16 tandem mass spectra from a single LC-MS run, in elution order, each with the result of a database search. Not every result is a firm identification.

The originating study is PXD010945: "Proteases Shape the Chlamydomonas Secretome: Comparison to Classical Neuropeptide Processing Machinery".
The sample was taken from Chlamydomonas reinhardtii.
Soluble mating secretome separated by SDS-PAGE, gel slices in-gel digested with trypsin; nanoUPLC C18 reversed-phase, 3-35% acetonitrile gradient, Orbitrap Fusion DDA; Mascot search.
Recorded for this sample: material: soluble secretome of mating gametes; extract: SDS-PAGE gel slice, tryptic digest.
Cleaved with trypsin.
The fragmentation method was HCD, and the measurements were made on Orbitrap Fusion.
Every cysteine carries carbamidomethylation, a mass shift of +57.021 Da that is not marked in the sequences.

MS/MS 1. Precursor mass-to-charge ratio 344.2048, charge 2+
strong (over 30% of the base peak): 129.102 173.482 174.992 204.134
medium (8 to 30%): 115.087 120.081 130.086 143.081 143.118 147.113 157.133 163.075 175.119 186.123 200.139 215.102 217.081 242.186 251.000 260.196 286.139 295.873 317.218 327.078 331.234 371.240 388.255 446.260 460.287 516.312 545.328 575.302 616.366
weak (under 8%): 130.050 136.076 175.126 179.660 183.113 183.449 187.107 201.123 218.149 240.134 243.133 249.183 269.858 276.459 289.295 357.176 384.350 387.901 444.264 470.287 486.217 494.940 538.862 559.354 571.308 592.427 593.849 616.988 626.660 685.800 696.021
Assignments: 147.113: y1+ | 260.196: y2+ | 331.234: y3+ | 446.260: y4+ | 545.328: y5+ | 616.366: y6+ | 143.081: b2+ | 357.176: b4+ | 129.102: y1-H2O+ | 130.086: y1-NH3+ | 242.186: y2-H2O+ | 115.087: a2+
What it could be:
* AAVDALK - very likely

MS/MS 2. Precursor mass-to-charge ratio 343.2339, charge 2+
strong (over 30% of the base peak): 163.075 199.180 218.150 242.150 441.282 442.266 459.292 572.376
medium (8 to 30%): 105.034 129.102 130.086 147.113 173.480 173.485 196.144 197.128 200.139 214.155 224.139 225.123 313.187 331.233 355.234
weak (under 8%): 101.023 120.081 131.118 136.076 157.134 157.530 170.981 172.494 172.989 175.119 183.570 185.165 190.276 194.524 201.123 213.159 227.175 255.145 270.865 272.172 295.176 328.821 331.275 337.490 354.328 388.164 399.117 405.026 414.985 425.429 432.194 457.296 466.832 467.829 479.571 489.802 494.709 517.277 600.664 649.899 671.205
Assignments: 147.113: y1+ | 218.150: y2+ | 331.233: y3+ | 459.292: y5+ | 572.376: y6+ | 227.175: b2+ | 355.234: b4+ | 129.102: y1-H2O+ | 130.086: y1-NH3+ | 200.139: y2-H2O+ | 201.123: y2-NH3+ | 442.266: y5-NH3+ | 199.180: a2+ | 242.150: int LGA | 313.187: int GALA
What it could be:
* LLGALAK - likely

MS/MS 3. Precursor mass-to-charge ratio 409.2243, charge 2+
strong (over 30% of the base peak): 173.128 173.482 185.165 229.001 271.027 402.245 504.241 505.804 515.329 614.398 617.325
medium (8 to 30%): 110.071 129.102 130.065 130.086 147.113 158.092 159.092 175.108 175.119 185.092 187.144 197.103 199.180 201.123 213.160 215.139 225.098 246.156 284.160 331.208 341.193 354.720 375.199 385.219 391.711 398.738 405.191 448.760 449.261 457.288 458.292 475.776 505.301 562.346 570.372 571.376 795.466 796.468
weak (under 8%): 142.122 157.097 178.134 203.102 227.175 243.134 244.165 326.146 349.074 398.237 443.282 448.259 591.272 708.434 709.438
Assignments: 175.119: y1+ | 246.156: y2+ | 375.199: y3+ | 504.241: y4+ | 617.325: y5+ | 201.123: b2+ | 158.092: y1-NH3+ | 173.128: a2+
What it could be:
* SLLEEAR - very likely

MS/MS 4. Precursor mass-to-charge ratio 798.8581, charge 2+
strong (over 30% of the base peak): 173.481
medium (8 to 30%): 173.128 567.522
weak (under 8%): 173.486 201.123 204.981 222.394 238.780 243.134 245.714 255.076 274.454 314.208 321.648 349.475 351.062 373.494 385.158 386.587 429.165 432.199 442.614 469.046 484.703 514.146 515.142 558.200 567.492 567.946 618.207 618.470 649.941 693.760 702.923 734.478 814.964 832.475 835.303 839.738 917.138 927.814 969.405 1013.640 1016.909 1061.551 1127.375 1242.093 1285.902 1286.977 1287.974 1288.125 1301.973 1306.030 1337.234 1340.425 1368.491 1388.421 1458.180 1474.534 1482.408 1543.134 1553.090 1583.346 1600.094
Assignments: 484.703: y8++ | 201.123: b2+ | 314.208: b3+ | 173.128: a2+
What it could be:
* SIIEADPNMANM[Oxidation]M[Oxidation]K - long shot
* SIIEADPNM[Oxidation]ANMM[Oxidation]K - long shot
* SIIEADPNM[Oxidation]ANM[Oxidation]MK - long shot
Positional isomers that this scan does not fully resolve.

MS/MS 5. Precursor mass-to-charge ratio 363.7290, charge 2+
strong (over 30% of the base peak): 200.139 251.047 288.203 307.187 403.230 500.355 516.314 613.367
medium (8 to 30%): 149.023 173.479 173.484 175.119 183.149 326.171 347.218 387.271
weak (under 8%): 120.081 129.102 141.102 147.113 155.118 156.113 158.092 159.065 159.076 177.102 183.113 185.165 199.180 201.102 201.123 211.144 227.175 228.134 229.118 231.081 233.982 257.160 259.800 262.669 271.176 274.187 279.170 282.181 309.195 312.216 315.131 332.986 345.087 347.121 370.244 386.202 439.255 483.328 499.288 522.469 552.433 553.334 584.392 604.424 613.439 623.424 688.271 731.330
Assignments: -
What it could be: no peptide assigned

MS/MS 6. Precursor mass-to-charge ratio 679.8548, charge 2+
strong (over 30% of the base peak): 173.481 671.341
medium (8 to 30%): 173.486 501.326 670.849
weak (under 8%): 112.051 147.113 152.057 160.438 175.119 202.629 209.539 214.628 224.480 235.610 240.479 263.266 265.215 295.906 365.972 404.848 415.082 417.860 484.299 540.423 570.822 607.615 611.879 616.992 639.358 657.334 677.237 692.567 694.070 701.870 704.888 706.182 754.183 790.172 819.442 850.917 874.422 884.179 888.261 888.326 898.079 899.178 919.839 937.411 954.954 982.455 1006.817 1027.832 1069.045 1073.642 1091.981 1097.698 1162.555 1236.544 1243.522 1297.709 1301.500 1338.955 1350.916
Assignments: -
What it could be: no peptide assigned

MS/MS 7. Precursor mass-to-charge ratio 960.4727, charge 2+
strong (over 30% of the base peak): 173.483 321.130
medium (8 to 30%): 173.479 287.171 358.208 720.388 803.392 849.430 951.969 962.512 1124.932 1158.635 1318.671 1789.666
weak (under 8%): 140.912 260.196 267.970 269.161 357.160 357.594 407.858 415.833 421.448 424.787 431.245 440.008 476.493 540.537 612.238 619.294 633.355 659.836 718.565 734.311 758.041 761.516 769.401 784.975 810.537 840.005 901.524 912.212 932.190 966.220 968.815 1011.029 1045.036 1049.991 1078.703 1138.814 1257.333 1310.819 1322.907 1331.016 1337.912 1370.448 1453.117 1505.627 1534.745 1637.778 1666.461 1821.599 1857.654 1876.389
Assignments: -
What it could be: unidentified
A peptide near this m/z would explain some peaks: GSGIANTCPVLESGTTNLK, 2+, precursor 959.98. Ions: 260.196: y2+ | 633.355: y6+ | 720.388: y7+ | 849.430: y8+ | 962.512: y9+ | 1158.635: y11+ | 1318.671: y12+

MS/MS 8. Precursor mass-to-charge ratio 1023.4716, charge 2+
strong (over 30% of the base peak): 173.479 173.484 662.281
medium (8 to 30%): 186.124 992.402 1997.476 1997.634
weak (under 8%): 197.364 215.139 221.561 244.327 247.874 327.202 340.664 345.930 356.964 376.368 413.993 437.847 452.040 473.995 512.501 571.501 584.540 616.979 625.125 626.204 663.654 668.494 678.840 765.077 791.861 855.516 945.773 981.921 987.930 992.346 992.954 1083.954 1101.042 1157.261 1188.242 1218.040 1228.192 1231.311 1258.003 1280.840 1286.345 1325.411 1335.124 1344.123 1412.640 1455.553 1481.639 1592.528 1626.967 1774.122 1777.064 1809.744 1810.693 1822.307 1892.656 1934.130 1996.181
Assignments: 662.281: y5+ | 327.202: b3+ | 186.124: a2+
What it could be:
* NVLTDQEDQIEVPCEEK - toss-up

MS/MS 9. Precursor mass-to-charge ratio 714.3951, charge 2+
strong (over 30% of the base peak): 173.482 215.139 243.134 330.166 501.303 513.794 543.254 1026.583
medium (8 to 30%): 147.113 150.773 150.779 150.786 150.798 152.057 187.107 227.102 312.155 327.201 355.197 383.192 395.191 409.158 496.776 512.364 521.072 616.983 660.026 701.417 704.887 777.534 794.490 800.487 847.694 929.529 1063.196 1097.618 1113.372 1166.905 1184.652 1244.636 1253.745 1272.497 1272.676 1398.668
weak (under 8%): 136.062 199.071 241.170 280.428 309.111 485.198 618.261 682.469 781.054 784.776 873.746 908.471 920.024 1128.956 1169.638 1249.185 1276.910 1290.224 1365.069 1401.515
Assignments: -
What it could be: not identified

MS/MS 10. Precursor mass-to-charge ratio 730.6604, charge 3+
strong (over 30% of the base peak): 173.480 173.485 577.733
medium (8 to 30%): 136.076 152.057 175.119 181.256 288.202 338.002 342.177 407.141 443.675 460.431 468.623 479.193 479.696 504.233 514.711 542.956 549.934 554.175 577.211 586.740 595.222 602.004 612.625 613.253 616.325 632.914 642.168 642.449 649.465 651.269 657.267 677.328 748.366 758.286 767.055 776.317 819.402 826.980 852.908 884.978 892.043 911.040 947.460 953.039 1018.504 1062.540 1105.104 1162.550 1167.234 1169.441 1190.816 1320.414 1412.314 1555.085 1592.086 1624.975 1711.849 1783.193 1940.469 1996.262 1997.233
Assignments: 175.119: y1+ | 288.202: y2+ | 677.328: y5+ | 748.366: y6+ | 819.402: y7+ | 947.460: y9+ | 1018.504: y10+ | 1162.550: y12+ | 407.141: b3+ | 595.222: b5+ | 758.286: b6+ | 577.211: b5-H2O+ | 136.076: imm(Y)
What it could be:
* M[Oxidation]CVSTYQAASGAGAAAMEELR - near certain

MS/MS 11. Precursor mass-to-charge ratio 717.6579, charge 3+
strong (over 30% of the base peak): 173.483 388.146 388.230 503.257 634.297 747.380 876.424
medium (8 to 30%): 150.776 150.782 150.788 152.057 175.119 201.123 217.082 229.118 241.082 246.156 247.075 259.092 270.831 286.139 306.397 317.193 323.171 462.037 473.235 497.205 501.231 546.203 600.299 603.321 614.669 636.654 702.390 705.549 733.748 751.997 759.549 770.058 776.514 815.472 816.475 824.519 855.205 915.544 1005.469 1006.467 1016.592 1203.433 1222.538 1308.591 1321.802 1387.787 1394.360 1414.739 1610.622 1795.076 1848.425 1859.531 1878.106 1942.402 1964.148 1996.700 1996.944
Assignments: -
What it could be: unidentified
A peptide near this m/z would explain some peaks: DTNGIVEEASEEELMDAAAR, 3+, precursor 717.32. Ions: 175.119: y1+ | 217.082: b2+ | 246.156: y2+ | 317.193: y3+ | 388.146: b4+ | 388.230: y4+ | 501.231: b5+ | 503.257: y5+ | 600.299: b6+ | 634.297: y6+ | 747.380: y7+ | 876.424: y8+ | 1005.469: y9+

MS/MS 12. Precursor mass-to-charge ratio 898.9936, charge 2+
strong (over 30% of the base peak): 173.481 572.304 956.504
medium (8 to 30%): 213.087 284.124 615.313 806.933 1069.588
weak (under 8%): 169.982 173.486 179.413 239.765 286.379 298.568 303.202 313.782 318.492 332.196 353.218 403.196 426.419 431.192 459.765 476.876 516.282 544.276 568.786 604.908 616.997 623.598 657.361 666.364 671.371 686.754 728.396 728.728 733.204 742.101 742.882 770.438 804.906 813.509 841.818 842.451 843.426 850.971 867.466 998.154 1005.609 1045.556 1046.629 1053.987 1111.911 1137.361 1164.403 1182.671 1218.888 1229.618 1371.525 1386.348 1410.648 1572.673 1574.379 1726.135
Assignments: -
What it could be: none found

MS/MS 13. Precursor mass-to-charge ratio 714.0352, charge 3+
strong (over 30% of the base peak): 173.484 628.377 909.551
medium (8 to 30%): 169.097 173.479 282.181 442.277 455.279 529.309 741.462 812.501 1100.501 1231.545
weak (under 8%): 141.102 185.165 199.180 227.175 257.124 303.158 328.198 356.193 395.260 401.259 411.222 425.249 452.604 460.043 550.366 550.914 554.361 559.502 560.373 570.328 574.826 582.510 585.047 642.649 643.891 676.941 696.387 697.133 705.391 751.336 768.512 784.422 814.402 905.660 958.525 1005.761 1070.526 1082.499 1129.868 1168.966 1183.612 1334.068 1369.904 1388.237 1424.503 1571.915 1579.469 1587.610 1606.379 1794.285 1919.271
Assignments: 442.277: y4+ | 529.309: y5+ | 628.377: y6+ | 741.462: y7+ | 812.501: y8+ | 909.551: y9+ | 455.279: y9++ | 257.124: b4+ | 356.193: b5+ | 1100.501: b12+ | 1231.545: b13+ | 328.198: y3-NH3+ | 425.249: y4-NH3+ | 1082.499: b12-H2O+ | 282.181: int PAI
What it could be:
* GAAGVLECVAGDMPAIVSPAVR - very likely

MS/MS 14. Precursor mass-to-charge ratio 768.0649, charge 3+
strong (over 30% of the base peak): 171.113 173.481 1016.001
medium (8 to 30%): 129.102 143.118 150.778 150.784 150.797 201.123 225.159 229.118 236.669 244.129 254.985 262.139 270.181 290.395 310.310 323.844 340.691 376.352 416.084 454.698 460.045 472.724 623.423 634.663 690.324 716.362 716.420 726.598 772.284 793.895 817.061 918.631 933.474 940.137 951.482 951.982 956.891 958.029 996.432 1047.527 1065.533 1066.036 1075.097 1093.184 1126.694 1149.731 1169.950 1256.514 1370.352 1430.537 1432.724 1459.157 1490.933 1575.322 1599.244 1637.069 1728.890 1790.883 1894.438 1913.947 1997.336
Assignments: -
What it could be: no peptide assigned

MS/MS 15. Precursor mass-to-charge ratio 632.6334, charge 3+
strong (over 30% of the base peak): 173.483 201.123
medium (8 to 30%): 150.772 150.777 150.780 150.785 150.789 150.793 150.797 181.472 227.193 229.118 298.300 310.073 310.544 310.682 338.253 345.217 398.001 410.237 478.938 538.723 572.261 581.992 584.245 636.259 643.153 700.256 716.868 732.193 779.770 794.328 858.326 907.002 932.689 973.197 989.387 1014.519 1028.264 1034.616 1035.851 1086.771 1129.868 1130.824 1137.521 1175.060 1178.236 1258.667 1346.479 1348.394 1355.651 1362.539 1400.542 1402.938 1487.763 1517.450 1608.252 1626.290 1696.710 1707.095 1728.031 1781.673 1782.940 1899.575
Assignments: 700.256: y5+ | 858.326: y7+ | 229.118: b2+ | 636.259: y5-CH4SO+ | 794.328: y7-CH4SO+ | 1137.521: y10-CH4SO+ | 201.123: a2+
What it could be:
* DLANPLAMVLSAAM[Oxidation]M[Oxidation]CR - toss-up

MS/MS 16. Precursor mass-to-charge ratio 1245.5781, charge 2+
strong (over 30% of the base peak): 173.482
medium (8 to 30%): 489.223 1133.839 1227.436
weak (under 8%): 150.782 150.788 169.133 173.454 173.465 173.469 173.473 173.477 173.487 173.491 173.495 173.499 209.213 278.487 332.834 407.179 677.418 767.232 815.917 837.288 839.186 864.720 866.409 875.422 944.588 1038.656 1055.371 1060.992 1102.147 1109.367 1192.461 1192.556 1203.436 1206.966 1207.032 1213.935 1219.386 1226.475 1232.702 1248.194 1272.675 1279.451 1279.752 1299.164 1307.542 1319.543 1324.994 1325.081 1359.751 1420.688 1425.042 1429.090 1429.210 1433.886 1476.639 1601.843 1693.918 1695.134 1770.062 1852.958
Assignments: 489.223: y4+ | 875.422: y7+ | 866.409: b7+
What it could be:
* MFDPVYLFDEGSTISWIPCGR - toss-up